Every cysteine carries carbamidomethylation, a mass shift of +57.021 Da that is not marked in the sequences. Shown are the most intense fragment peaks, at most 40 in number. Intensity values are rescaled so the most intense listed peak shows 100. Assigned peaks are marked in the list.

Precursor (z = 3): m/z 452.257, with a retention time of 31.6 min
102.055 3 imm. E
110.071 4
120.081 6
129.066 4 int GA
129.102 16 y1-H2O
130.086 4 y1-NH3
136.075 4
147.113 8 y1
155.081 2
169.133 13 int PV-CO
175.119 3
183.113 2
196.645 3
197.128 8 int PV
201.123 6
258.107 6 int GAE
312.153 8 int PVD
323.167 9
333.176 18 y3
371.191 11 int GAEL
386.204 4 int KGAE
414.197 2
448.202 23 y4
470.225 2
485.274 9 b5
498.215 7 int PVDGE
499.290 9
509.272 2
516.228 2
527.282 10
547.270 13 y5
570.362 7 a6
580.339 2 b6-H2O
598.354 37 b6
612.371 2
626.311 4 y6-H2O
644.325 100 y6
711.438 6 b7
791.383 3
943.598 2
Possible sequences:
1. VKGAELLPVDGEK (99%)
Molecular formula: C60H103N15O20; Calculated mass: 1353.7504 Da; Intensity explained: 81%; Backbone bonds with an ion: 7 of 12; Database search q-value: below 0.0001; Protein's organism: Sordaria macrospora; Observed mass: 1353.749 Da; Order taken from the database: V1-E5, G11-E12

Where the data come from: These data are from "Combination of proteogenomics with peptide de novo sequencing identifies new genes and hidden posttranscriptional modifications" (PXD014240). Sample source (organism): Sordaria macrospora. Conditions of this sample: strain: R19027 (wild type); genotype: wild type; genome: PRJNA391581; material: mycelium; time: 7 days; medium: BMM liquid medium; method: trypsin digestion, pH 8. The proteins were cleaved with trypsin.